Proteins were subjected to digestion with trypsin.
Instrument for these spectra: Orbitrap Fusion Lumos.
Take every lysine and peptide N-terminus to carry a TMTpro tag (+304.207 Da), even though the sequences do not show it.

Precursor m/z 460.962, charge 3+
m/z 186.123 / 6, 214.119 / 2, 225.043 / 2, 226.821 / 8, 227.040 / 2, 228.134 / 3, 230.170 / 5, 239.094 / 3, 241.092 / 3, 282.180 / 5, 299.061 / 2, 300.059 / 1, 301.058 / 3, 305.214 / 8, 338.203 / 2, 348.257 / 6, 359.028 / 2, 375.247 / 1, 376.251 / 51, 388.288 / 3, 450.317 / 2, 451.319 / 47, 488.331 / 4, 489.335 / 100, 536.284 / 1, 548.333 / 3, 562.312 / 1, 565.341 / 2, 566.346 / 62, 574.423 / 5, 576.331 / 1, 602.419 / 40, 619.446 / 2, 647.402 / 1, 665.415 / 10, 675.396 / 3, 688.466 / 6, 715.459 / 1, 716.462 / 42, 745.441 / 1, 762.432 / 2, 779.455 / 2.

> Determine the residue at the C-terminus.
K, that is, lysine.

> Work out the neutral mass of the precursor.
Computed: 1379.864 Da. Method: (m/z − 1.00728) × 3.

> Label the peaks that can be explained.
451.319 [y1 +K], 566.346 [y2 +D], 665.415 [y3 +V], 779.455 [y4 +N], 376.251 [b1 +A], 489.335 [b2 +L], 602.419 [b3 +L], 716.462 [b4 +N], 548.333 [y2-H2O], 647.402 [y3-H2O], 762.432 [y4-NH3], 348.257 [a1], 574.423 [a3], 688.466 [a4], 186.123 [int(NV-CO)], 214.119 [int(NV)], 228.134 [int(LN)], 305.214 [cleaved tag]

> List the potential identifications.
{"ALLNVDK": "very high, 99%"}

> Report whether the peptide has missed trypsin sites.
Count: 0.

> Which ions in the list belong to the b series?
b1, b2, b3 and b4.

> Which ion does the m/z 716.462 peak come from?
m/z 716.462 is identified as b4, representing the first 4 residues (ALLN), charge 1+.

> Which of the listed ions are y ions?
y1, y2, y3 and y4.